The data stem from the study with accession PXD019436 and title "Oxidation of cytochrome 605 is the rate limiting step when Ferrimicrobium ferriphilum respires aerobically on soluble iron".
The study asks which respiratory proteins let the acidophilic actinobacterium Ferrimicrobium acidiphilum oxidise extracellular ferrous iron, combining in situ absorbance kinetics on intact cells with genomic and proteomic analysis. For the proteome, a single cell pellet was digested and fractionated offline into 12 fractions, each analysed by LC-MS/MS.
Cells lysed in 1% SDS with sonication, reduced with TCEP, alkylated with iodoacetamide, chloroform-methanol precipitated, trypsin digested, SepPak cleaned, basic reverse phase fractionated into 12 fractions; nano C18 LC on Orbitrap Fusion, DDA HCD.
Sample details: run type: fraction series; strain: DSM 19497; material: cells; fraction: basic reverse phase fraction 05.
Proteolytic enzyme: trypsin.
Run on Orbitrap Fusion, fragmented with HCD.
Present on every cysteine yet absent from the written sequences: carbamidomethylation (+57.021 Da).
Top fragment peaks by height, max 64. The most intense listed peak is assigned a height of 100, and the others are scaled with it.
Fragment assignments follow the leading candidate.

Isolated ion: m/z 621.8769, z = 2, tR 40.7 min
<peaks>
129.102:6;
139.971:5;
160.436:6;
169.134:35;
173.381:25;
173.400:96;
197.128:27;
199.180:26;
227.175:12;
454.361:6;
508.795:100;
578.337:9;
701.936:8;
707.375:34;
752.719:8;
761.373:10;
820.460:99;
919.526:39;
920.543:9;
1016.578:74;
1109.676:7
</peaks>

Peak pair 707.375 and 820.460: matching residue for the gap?
Gap 113.085: leucine or isoleucine (L/I), residue mass 113.084.

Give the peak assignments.
508.795 y9^2, 820.460 y7, 1016.578 y9, 919.526 y8, 169.134 internal PV-CO, 707.375 y6, 197.128 internal PV, 199.180 a2, 227.175 b2, 578.337 y5, 129.102 y1-H2O

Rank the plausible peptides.
ILPVIENFGLK 0.99

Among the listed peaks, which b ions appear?
b2.

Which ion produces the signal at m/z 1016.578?
The annotation at m/z 1016.578 is y9, which stands for the last 9 residues (PVIENFGLK), charge 1+.